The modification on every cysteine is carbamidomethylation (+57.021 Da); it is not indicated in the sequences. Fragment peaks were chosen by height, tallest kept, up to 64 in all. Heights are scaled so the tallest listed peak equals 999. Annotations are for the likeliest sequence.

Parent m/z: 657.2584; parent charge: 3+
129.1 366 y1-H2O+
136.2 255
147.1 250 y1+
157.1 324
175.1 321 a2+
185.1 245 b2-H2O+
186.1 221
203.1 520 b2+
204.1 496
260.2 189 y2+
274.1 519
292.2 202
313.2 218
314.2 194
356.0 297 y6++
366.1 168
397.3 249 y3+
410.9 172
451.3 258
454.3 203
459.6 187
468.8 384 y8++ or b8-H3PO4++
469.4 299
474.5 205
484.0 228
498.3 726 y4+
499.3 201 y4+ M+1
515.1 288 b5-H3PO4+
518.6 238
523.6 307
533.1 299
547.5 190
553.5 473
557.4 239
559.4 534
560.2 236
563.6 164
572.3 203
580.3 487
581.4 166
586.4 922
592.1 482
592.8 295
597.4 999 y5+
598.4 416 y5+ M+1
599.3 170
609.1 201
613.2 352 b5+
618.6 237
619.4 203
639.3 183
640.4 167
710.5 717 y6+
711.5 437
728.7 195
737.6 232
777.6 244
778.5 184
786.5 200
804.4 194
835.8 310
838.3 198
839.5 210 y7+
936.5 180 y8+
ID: SDDS(+79.97)KSS(+79.97)S(+79.97)PELVTHLK (tentative); alternatively SDDSKS(+79.97)S(+79.97)S(+79.97)PELVTHLK (speculative); alternatively SDDS(+79.97)KS(+79.97)SS(+79.97)PELVTHLK (speculative); alternatively SDDS(+79.97)KS(+79.97)S(+79.97)SPELVTHLK (speculative)
From protein: Rho GTPase-activating protein 1 (ARHGAP1, Q07960); Species: Homo sapiens; Precursor neutral mass: 1968.753 Da

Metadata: Derived from Homo sapiens. Experimental condition: material: fresh frozen brain tissue; clinical group: normal brain. The instrument in this experiment was Orbitrap Fusion Lumos. Expect fragment mass errors of up to 0.5 m/z.